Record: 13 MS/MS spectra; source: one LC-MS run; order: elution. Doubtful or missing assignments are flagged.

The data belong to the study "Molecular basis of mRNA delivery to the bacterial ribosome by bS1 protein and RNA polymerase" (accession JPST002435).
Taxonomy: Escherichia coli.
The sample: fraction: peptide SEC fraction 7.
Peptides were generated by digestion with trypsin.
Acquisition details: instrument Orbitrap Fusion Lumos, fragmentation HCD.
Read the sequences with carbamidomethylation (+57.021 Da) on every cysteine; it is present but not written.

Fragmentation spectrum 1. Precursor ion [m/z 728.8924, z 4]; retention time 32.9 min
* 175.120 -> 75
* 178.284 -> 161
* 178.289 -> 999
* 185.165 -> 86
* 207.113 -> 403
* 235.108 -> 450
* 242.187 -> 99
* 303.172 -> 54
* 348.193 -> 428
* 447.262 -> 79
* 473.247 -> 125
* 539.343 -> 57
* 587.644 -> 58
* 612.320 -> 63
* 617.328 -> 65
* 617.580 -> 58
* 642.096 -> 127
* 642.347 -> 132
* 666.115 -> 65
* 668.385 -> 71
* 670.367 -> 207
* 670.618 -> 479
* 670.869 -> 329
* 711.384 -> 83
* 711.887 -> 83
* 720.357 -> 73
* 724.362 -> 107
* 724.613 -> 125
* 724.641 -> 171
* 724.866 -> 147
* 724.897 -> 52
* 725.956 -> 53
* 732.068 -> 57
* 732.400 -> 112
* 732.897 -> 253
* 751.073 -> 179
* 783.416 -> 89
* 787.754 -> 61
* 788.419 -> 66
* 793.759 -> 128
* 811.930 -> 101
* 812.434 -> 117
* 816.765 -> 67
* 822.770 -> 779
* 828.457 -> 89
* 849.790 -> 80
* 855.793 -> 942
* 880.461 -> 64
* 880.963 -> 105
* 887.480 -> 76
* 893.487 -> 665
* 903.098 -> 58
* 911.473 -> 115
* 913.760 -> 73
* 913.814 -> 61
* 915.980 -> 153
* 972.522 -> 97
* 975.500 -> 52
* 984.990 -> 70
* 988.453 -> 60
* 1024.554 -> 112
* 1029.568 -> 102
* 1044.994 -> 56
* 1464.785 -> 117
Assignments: 175.120 is y1 | 539.343 is y4 | 668.385 is y5 | 783.416 is y6 | 911.473 is y7 | 1024.554 is y8 | 1464.785 is y12 | 732.897 is y12^2 | 811.930 is y14^2 | 880.461 is y15^2 | 915.980 is y16^2 | 972.522 is y17^2 | 732.068 is y19^3 | 751.073 is y20^3 | 793.759 is y21^3 | 822.770 is y22^3 | 855.793 is y23^3 | 642.096 is y23^4 | 893.487 is y24^3 | 670.367 is y24^4 | 235.108 is b2 | 348.193 is b3 | 447.262 is b4 | 207.113 is a2 | 724.641 is prec-NH3^4 | 642.347 is y23^4 13C | 670.618 is y24^4 13C | 670.869 is y24^4 13C2 | 724.897 is prec-NH3^4 13C | 732.400 is y19^3 13C | 812.434 is y14^2 13C | 880.963 is y15^2 13C
Candidates:
- AYIVSQGHLIAHGTPTEILQDEHVKR 99%
Protein's organism: Escherichia coli
Observed mass: 2911.540 Da

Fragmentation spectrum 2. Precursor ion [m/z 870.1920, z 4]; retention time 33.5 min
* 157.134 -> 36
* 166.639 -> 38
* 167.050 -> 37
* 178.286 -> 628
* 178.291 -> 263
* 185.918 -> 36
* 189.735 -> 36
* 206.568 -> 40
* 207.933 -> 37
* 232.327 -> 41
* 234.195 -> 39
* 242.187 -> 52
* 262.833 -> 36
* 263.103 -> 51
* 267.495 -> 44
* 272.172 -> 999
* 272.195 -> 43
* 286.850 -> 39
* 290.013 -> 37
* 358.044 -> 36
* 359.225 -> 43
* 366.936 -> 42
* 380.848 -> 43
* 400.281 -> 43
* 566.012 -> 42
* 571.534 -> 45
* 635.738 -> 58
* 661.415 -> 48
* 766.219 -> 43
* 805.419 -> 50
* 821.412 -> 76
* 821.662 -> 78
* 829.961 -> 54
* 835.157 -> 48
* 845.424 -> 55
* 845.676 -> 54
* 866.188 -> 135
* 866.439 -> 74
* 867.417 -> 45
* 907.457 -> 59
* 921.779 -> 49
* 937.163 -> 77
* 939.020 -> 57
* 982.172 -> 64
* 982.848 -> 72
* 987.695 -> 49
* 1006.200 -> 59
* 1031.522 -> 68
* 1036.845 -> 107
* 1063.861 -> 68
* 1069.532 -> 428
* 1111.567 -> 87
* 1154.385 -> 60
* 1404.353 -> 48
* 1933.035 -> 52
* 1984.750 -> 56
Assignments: none
Candidates: no reliable match
Observed mass: 3476.739 Da

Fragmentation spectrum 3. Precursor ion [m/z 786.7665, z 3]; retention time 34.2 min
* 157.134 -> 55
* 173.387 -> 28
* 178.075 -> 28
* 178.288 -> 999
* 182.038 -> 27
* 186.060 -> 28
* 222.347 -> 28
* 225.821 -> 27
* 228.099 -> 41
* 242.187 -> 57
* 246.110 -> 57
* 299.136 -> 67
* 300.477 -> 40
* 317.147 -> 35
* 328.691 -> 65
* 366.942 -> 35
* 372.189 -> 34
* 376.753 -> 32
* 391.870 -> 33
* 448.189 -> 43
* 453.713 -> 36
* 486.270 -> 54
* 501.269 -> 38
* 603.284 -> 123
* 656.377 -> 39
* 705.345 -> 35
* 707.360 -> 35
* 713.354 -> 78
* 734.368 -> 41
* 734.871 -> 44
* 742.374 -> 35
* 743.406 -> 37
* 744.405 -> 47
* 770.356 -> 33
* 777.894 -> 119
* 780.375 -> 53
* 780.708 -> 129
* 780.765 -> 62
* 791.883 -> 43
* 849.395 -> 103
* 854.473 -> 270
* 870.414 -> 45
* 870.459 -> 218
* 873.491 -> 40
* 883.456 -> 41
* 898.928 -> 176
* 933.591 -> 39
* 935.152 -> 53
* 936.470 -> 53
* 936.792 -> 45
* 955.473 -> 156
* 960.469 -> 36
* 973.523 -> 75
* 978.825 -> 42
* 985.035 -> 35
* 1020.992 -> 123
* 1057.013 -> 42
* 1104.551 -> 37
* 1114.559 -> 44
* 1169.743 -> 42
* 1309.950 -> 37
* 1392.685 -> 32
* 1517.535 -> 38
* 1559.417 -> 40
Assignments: 501.269 is y5 | 873.491 is y8 | 1104.551 is y10 | 713.354 is y13^2 | 933.591 is b9 | 743.406 is b14^2 | 372.189 is y7-NH3^2 | 780.765 is prec-H2O^3
Candidates:
- RALPLPVSVPSHCALMKPAADK 60%
Observed mass: 2357.278 Da
Another precursor seems to contribute: SGTAMLVDDYGHHPTEVDATIK (3+, m/z 786.38): 246.110 is b3 | 317.147 is b4 | 448.189 is b5 | 973.523 is y9

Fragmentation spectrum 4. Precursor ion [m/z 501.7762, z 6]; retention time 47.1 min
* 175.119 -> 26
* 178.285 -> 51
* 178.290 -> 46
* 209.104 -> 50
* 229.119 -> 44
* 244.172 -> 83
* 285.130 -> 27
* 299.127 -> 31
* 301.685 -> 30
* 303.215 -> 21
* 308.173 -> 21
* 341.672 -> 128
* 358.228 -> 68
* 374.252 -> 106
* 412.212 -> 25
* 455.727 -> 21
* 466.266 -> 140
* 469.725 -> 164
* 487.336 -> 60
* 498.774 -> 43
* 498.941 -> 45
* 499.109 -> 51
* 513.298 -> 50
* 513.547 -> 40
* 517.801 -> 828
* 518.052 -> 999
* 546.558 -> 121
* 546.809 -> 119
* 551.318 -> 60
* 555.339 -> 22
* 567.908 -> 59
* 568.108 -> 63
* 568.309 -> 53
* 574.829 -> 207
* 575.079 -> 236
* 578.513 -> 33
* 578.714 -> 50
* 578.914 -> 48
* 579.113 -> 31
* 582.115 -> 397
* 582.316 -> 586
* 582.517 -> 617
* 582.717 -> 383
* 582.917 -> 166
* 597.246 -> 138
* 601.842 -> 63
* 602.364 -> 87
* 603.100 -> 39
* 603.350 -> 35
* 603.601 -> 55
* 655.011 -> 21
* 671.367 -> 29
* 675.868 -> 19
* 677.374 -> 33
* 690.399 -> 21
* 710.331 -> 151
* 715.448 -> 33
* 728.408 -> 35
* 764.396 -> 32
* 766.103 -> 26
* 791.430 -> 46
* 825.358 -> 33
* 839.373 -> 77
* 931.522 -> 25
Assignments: 175.119 is y1 | 303.215 is y2 | 374.252 is y3 | 487.336 is y4 | 244.172 is y4^2 | 602.364 is y5 | 301.685 is y5^2 | 715.448 is y6 | 358.228 is y6^2 | 931.522 is y8 | 466.266 is y8^2 | 551.318 is y10^2 | 601.842 is y11^2 | 728.408 is y19^3 | 766.103 is y20^3 | 308.173 is b3 | 597.246 is b5 | 299.127 is b5^2 | 710.331 is b6 | 412.212 is b7^2 | 469.725 is b8^2 | 764.396 is b20^3 | 498.774 is prec-H2O^6 | 498.941 is prec-NH3^6 | 499.109 is prec-NH3^6 13C
Candidates:
- VAHECILDIRPLKEETGISELDIAKR 99%
Protein's organism: Escherichia coli
Observed mass: 3004.614 Da

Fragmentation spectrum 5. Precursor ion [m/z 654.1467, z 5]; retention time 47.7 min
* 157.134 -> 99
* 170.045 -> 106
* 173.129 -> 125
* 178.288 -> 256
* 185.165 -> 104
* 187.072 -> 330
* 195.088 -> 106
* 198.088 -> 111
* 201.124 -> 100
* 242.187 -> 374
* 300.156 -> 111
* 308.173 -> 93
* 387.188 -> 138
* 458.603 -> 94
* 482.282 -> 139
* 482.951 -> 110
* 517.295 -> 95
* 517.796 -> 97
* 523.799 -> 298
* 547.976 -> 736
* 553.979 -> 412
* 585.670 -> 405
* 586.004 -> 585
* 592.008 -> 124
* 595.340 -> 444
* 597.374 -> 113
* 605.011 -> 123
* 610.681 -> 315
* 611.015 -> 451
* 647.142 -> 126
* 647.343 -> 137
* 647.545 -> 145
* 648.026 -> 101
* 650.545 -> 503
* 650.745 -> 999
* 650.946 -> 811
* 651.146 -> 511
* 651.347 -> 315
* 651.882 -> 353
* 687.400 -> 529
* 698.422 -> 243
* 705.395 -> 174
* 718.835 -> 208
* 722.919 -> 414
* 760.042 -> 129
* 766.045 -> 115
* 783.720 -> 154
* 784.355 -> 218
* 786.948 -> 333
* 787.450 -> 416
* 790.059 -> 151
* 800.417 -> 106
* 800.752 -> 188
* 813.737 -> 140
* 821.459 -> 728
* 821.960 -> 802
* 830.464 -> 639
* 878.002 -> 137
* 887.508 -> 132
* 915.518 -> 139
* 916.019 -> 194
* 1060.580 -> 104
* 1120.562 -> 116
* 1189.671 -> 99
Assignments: none
Candidates: none found
Observed mass: 3265.697 Da

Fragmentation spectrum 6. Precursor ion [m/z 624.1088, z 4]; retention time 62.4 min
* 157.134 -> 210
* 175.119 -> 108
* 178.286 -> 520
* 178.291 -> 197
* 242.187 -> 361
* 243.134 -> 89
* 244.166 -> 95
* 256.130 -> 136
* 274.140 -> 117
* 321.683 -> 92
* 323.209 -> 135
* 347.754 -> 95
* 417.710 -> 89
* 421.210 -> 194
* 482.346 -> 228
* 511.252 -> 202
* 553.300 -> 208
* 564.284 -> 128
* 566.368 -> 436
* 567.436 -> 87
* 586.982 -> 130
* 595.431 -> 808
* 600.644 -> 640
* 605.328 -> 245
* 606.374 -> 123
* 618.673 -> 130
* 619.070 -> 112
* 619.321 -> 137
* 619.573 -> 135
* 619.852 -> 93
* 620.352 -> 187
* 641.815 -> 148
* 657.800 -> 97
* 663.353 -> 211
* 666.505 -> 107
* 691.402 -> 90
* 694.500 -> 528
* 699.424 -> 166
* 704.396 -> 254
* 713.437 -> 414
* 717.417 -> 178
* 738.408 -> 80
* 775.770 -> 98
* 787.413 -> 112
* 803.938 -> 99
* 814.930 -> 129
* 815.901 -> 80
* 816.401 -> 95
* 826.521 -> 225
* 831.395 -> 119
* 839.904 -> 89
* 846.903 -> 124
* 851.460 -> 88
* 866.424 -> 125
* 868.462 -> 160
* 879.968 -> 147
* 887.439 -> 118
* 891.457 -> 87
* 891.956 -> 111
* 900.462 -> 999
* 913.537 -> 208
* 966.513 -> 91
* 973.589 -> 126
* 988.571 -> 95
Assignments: none
Candidates: not identified
Observed mass: 2492.406 Da

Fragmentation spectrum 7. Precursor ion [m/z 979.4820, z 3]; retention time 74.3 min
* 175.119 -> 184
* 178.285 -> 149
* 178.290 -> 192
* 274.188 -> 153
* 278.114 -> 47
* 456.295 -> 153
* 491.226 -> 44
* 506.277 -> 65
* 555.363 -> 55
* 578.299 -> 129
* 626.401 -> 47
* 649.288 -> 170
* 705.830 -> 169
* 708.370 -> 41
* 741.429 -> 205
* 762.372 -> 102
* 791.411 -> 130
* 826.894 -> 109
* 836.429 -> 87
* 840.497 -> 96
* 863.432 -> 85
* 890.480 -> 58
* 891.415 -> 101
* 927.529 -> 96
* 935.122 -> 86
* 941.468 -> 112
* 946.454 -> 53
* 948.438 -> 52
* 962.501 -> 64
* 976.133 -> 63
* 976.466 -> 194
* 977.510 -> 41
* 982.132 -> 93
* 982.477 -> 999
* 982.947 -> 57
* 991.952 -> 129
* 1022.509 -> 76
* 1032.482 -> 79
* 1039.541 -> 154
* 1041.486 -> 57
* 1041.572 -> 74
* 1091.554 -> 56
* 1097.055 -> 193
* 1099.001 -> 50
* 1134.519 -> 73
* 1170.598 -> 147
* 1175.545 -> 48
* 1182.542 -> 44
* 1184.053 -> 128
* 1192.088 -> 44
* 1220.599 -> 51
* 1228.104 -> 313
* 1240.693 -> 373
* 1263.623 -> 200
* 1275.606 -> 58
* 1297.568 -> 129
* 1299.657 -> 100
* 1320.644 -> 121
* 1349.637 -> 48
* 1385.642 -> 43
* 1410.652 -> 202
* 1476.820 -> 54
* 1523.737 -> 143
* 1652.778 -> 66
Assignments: none
Candidates: none found
Observed mass: 2935.424 Da

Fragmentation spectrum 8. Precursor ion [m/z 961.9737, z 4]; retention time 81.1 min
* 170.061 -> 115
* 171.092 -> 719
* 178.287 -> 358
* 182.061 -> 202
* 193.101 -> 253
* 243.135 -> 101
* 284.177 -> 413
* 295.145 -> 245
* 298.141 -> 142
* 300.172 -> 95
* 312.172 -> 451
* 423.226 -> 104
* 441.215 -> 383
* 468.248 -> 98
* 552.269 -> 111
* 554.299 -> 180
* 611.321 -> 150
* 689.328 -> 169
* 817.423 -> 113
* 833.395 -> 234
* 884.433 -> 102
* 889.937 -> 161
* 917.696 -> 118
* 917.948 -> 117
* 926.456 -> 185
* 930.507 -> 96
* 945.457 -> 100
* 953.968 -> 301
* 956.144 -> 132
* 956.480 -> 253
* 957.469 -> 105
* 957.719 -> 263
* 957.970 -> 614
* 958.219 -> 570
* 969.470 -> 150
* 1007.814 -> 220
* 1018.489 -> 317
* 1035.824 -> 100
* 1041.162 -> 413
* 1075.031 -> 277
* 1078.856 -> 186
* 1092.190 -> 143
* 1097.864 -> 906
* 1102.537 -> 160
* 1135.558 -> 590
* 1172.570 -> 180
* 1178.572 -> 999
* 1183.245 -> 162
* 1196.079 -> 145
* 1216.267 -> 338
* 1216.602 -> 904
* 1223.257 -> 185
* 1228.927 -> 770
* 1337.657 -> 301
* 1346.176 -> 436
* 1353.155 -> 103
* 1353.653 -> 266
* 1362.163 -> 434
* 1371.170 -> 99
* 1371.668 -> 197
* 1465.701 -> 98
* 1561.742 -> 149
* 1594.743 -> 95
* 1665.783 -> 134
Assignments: none
Candidates: unidentified
Observed mass: 3843.866 Da

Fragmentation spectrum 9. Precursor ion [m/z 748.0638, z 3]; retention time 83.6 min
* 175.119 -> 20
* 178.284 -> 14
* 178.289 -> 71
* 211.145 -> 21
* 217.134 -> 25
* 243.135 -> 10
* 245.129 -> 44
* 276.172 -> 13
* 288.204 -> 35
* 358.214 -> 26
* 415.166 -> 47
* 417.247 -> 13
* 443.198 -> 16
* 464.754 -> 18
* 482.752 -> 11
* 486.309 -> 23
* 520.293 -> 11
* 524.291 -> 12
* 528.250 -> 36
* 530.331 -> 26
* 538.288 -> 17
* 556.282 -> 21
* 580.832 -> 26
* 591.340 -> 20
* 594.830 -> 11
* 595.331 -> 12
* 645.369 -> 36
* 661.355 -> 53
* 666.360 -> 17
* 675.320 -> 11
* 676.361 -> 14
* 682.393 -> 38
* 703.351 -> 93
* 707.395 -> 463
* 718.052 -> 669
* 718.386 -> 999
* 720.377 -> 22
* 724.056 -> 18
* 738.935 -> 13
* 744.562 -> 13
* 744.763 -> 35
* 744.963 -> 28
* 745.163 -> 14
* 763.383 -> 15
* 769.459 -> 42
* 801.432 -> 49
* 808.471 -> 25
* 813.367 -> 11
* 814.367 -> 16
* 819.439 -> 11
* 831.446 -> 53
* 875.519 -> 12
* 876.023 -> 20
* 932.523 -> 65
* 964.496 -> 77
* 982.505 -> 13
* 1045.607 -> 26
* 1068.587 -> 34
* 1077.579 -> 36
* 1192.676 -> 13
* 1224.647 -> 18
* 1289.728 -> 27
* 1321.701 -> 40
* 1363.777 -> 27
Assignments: none
Candidates: no confident match
Observed mass: 2241.170 Da

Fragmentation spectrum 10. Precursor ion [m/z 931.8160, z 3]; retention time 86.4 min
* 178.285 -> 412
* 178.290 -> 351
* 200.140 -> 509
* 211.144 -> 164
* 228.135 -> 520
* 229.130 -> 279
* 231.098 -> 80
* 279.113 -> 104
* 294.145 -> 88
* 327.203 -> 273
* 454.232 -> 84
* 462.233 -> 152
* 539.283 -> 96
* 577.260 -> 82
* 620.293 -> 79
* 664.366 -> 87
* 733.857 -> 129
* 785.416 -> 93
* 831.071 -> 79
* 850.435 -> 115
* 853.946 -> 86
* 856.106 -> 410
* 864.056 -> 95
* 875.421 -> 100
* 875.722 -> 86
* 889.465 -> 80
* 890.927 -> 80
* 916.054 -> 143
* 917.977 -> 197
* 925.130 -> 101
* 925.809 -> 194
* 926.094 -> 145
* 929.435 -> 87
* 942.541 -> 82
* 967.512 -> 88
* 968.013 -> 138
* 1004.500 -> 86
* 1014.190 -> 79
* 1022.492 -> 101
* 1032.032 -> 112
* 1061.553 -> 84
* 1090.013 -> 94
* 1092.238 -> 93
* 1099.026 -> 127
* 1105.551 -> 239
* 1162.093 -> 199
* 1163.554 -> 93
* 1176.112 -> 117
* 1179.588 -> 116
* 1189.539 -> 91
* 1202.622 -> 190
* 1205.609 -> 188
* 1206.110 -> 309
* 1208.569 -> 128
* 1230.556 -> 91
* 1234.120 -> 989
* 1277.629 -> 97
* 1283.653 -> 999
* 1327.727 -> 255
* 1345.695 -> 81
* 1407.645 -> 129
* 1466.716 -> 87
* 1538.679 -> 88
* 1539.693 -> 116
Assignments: 1327.727 is y12 | 664.366 is y12^2 | 785.416 is y14^2 | 853.946 is y15^2 | 889.465 is y16^2 | 917.977 is y17^2 | 967.512 is y18^2 | 1032.032 is y19^2 | 1105.551 is y20^2 | 1162.093 is y21^2 | 1205.609 is y22^2 | 1234.120 is y23^2 | 1283.653 is y24^2 | 856.106 is y24^3 | 228.135 is b2 | 327.203 is b3 | 1466.716 is b14 | 733.857 is b14^2 | 454.232 is b5-NH3 | 200.140 is a2 | 925.809 is prec-H2O^3 | 968.013 is y18^2 13C | 1206.110 is y22^2 13C
Candidates:
- NIVGSLM(+15.99)EVGAHNQPESWIAELLAAK 90%
Protein's organism: Escherichia coli
Observed mass: 2792.426 Da

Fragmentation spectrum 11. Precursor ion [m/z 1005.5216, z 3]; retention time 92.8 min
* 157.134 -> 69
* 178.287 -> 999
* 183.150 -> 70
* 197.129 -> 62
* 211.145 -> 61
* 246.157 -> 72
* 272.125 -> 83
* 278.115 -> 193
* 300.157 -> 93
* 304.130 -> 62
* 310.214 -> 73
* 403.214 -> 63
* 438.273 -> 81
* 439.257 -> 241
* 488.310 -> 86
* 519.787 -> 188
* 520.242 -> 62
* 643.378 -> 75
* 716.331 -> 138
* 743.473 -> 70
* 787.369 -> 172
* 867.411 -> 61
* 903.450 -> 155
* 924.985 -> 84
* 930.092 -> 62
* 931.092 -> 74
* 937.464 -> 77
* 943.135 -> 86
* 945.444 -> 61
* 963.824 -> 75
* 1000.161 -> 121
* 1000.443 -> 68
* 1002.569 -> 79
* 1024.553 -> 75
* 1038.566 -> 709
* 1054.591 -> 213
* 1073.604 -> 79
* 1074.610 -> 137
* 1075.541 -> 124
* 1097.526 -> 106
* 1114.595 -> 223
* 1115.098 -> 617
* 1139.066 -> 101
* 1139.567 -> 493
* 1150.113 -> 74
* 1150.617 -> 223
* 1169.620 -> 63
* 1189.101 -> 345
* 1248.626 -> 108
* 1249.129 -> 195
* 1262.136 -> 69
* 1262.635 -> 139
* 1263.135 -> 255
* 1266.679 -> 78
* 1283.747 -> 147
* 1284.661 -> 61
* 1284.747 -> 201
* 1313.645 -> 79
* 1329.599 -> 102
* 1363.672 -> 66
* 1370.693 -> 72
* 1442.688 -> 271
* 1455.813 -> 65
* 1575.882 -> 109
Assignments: 488.310 is y4 | 743.473 is y7 | 1002.569 is y9 | 1073.604 is y10 | 1283.747 is y12 | 1114.595 is y23^2 | 1150.113 is y24^2 | 300.157 is b3 | 716.331 is b7 | 787.369 is b8 | 1284.747 is y12 13C
Candidates:
- AEVMDAVAPGGLGGTYAGNPIACVAALEVLK 90%
Protein's organism: Escherichia coli
Observed mass: 3013.543 Da

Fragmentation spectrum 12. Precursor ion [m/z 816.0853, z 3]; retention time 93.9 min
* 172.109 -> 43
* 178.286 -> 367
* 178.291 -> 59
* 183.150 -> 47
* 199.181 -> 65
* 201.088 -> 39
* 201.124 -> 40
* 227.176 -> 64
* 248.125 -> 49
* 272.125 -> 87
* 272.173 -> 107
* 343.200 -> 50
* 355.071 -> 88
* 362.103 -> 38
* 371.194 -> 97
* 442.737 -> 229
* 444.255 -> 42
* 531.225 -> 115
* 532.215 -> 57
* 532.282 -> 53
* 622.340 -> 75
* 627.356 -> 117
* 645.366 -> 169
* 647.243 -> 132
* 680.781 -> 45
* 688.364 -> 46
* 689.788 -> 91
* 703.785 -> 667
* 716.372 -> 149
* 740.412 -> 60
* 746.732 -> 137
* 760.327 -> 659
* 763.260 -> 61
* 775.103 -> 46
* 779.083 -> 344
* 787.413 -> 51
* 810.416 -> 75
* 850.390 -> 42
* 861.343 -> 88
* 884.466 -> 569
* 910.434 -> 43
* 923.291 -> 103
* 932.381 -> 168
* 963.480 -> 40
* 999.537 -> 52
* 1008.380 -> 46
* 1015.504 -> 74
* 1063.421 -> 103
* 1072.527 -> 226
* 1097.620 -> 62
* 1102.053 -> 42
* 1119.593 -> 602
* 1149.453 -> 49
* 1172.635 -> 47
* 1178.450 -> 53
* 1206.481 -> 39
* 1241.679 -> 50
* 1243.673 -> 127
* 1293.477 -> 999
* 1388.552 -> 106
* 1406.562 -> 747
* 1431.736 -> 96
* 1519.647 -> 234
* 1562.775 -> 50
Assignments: 272.173 is y2 | 787.413 is y6 | 884.466 is y7 | 442.737 is y7^2 | 1015.504 is y8 | 1072.527 is y9 | 227.176 is b2 | 1172.635 is b12 | 1243.673 is b13 | 1431.736 is b15 | 1562.775 is b16 | 199.181 is a2
Candidates:
- ILGALYGQALGDAMGMPSELWPR 90%
Protein's organism: Escherichia coli
Observed mass: 2445.234 Da

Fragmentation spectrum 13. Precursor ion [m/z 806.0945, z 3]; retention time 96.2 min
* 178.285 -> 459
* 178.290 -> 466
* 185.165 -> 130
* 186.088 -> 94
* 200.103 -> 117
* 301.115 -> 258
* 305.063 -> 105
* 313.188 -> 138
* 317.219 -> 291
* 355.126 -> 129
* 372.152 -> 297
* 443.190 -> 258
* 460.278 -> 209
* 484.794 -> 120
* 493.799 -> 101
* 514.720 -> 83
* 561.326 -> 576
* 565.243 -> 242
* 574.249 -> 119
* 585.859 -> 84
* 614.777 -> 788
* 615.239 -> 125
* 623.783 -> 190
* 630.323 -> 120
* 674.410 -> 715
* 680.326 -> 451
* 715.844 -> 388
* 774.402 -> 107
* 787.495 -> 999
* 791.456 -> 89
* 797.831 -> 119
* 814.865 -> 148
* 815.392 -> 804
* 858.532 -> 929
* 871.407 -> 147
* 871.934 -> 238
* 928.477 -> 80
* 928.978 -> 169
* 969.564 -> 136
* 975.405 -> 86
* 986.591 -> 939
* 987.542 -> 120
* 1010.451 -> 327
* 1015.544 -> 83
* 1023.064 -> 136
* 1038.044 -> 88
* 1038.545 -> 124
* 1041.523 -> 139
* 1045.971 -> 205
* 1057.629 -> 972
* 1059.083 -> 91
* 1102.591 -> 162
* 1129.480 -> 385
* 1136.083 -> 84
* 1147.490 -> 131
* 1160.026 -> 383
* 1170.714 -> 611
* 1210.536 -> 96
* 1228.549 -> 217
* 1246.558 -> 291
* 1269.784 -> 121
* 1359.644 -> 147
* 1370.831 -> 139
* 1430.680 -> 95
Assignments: none
Candidates: not identified
Observed mass: 2415.262 Da